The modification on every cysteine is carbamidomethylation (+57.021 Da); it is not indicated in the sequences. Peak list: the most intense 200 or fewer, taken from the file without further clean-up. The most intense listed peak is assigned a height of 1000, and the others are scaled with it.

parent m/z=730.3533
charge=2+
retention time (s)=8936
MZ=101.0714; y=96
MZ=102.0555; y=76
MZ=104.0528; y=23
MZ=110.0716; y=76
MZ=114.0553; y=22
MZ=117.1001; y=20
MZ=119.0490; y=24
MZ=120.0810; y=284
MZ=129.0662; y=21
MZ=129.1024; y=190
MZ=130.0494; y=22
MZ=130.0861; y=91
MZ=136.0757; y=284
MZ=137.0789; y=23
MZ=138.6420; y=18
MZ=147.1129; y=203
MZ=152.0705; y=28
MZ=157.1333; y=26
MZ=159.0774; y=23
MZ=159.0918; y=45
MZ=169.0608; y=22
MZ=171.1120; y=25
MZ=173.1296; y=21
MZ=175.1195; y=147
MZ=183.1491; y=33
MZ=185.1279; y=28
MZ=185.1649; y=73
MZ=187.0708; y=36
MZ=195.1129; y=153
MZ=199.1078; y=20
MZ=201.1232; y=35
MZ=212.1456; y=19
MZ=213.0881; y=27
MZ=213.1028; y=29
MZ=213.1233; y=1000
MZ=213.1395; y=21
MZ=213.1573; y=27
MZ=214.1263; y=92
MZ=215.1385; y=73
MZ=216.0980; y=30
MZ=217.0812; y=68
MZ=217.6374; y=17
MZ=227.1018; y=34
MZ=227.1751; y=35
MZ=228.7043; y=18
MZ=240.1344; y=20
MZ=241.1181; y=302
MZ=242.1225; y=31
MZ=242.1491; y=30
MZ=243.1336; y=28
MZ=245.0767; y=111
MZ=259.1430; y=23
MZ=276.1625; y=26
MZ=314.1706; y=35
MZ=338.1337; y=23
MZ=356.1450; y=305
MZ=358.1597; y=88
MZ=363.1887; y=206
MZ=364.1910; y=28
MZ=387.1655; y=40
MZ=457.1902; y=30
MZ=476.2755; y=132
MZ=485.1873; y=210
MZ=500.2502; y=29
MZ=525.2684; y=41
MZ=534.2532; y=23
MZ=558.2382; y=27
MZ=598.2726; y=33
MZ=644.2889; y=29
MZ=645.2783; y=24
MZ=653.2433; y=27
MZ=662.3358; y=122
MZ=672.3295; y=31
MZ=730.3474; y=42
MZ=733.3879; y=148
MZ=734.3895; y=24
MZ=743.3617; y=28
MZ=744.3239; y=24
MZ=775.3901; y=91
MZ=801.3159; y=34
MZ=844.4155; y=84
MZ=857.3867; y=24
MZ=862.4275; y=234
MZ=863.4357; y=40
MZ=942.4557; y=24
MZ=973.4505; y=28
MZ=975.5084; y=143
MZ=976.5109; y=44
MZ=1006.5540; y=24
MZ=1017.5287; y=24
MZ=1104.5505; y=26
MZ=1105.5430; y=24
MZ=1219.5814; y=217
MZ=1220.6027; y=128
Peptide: (+26)-DVDEIEAWISEK
Chance of being right: 0.85
Also possible: nothing close
Calculated mass: 1458.6878 Da
Error: +2.9 ppm
Matched intensity: 63%
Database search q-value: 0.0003
Precursor neutral mass: 1458.692 Da
Annotated peaks: 102.0555: E immonium, 114.0553: a1, 129.1024: y1-H2O, 130.0861: y1-NH3, 147.1129: y1, 159.0918: W immonium, 173.1296: internal IS-CO, 201.1232: internal IS, 213.1233: a2, 214.1263: a2 M+1, 215.1385: internal EI-CO, 217.0812: internal SE, 241.1181: b2, 242.1225: b2 M+1, 243.1336: internal EI, 245.0767: internal DE, 314.1706: internal IEA, 338.1337: b3-H2O, 356.1450: b3, 358.1597: internal DEI, 363.1887: y3, 364.1910: y3 M+1, 387.1655: internal EAW, 457.1902: a4, 476.2755: y4, 485.1873: b4, 500.2502: internal IEAW, 598.2726: b5, 730.3474: precursor²⁺, 733.3879: y6, 734.3895: y6 M+1, 844.4155: y7-H2O, 862.4275: y7, 863.4357: y7 M+1, 975.5084: y8, 976.5109: y8 M+1, 1104.5505: y9, 1219.5814: y10

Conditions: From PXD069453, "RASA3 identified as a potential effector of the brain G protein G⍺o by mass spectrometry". The sample originates from Mus musculus. Peptides were produced with trypsin as the protease. MS instrument: Q Exactive Plus | fragmentation: HCD.